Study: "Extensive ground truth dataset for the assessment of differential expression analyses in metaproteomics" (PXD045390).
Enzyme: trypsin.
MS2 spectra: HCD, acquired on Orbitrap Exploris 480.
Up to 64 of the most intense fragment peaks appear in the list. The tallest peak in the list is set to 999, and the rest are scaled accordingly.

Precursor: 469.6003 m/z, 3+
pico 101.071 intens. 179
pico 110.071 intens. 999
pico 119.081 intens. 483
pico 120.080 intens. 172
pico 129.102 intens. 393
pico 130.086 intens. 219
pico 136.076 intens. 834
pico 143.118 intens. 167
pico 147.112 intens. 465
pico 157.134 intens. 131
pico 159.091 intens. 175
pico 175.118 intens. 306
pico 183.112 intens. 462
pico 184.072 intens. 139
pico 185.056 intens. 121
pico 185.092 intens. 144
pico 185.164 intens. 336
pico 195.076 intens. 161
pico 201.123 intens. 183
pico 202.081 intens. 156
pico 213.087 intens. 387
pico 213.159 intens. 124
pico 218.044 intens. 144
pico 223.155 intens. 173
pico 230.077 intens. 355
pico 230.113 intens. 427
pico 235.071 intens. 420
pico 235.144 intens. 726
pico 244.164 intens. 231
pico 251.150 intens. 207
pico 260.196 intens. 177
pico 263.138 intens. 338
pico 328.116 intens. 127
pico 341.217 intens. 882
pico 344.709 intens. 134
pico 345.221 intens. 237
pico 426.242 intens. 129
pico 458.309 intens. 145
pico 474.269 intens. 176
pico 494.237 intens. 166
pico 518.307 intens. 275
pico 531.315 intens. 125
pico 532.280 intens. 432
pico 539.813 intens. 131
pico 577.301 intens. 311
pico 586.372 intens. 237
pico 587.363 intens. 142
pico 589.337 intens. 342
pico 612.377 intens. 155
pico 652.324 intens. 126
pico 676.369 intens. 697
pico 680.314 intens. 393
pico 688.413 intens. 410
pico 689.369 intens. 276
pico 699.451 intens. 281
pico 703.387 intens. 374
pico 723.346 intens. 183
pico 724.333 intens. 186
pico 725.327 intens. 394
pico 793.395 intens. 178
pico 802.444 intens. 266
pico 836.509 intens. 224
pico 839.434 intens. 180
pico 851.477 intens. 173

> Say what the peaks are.
y1 (175.118), y3 (345.221), y4 (458.309), y5 (586.372), y6 (699.451), y7 (836.509), y9(2+) (539.813), y10(2+) (589.337), b2 (230.113), y8-NH3(2+) (474.269), b2-NH3 (213.087), immonium Q (101.071), immonium H (110.071)

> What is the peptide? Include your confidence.
TQVNQHLQIGIR
How sure: 0.99

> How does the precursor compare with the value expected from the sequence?
Using the theoretical m/z of 469.6003, one obtains an error of +0.1 ppm.